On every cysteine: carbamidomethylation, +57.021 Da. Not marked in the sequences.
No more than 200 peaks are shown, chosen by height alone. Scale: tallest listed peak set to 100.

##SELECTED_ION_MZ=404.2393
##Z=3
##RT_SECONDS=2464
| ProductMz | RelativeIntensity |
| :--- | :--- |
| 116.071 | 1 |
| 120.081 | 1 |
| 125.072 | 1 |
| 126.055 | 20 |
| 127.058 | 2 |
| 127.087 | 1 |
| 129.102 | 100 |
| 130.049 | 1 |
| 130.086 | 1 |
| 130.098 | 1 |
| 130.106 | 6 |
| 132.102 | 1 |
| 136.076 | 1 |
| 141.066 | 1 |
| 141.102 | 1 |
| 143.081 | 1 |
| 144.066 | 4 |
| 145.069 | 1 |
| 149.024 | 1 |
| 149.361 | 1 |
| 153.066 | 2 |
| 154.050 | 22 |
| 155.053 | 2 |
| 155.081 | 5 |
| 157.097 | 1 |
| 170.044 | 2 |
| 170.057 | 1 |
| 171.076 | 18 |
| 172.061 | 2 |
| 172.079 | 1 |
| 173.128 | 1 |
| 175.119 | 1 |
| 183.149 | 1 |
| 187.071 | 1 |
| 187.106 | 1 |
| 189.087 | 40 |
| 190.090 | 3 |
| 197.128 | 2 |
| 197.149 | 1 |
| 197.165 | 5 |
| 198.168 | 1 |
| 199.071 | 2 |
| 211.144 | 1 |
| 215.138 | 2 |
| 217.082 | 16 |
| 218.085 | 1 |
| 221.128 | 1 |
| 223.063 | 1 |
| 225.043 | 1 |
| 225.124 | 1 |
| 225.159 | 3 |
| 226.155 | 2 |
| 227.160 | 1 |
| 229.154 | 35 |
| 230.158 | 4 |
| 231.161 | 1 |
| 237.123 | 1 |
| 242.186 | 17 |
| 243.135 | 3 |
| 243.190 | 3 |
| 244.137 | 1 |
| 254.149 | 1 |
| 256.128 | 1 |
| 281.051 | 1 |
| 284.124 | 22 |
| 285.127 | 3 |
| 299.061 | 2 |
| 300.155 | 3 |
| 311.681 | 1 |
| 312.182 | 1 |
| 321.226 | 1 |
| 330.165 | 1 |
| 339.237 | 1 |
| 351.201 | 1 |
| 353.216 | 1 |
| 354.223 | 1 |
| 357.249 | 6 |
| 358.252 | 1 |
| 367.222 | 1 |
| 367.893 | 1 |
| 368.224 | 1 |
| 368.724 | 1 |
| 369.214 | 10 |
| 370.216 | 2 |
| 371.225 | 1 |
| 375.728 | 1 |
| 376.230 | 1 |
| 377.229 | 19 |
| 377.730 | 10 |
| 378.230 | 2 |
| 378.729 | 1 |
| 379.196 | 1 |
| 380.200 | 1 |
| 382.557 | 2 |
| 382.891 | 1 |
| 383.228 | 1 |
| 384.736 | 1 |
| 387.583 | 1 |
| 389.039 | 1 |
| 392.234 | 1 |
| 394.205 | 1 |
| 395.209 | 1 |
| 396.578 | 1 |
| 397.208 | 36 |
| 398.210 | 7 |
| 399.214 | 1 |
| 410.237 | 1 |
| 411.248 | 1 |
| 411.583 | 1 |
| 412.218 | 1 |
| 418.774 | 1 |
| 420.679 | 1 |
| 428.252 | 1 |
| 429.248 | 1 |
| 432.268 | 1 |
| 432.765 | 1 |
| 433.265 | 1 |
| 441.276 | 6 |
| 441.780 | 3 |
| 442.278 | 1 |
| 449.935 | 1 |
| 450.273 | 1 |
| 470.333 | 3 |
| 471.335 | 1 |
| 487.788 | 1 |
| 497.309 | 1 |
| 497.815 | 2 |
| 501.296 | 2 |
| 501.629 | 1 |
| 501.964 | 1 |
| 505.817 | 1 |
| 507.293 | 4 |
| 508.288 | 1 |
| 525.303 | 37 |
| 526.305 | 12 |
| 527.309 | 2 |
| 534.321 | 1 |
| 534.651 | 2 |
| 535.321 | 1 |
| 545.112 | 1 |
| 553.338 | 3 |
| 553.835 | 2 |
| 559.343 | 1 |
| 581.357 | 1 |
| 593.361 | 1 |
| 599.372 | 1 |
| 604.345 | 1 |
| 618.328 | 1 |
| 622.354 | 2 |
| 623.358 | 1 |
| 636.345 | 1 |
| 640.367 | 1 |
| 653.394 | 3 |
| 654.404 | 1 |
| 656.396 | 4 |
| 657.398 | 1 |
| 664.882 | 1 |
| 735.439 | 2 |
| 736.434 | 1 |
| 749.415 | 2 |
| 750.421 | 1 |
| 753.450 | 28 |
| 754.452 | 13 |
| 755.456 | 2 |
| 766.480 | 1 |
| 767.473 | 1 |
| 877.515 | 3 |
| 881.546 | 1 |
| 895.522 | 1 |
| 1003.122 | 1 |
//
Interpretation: SELKPGELKPL (99%)
Modified residues: none | Theoretical neutral mass: 1209.6969 Da | Precursor mass error: -0.7 ppm | Source protein: Protein sprouty homolog 2 (SPRY2, O43597) | Measured neutral mass: 1209.696 Da | Residues whose order the peaks leave open: S1-E2
What each peak is: 132.102 -> y1 +L, 229.154 -> y2 +P, 357.249 -> y3 +K, 470.333 -> y4 +L, 599.372 -> y5 +E, 656.396 -> y6 +G, 753.450 -> y7 +P, 377.229 -> y7(2+), 881.546 -> y8 +K, 441.276 -> y8(2+), 497.815 -> y9(2+) +L, 217.082 -> b2 +SE, 330.165 -> b3 +L, 211.144 -> y2-H2O, 339.237 -> y3-H2O, 735.439 -> y7-H2O, 368.224 -> y7-H2O(2+), 432.268 -> y8-H2O(2+), 553.338 -> y10-H2O(2+), 199.071 -> b2-H2O, 189.087 -> a2, 284.124 -> PGE internal, 300.155 -> GEL internal, 397.208 -> PGEL internal, 412.218 -> KPGE internal, 428.252 -> GELK internal, 525.303 -> PGELK internal, 622.354 -> PGELKP internal, 190.090 -> a2 iso1, 218.085 -> b2 iso1, 230.158 -> y2 iso1, 231.161 -> y2 iso2, 285.127 -> PGE internal iso1, 358.252 -> y3 iso1, 368.724 -> y7-H2O(2+) iso1, 377.730 -> y7(2+) iso1, 378.230 -> y7(2+) iso2, 378.729 -> y7(2+) iso3, 398.210 -> PGEL internal iso1, 399.214 -> PGEL internal iso2, 441.780 -> y8(2+) iso1, 442.278 -> y8(2+) iso2, 471.335 -> y4 iso1, 526.305 -> PGELK internal iso1, 527.309 -> PGELK internal iso2, 553.835 -> y10-H2O(2+) iso1, 623.358 -> PGELKP internal iso1, 657.398 -> y6 iso1, 754.452 -> y7 iso1, 755.456 -> y7 iso2

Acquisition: Species: Homo sapiens. Fragmentation technique: HCD.